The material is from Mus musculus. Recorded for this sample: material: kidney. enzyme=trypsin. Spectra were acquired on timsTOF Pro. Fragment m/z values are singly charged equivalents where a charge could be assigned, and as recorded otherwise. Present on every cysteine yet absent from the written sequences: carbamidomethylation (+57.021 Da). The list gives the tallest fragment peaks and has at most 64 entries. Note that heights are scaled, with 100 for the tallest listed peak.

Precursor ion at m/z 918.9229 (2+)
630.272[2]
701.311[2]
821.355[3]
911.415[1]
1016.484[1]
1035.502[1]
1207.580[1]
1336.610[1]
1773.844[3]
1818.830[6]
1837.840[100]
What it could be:
1. SAEAAAEATK(+86.04)NM(+15.99)EAGAGR (confidence 40%)
2. something unlisted (confidence 60%)
Measured neutral mass: 1835.831 Da
What each peak is: 630.272: b7, 701.311: b8, 821.355: y8, 1016.484: b10, 1035.502: y9, 1207.580: y11, 1336.610: y12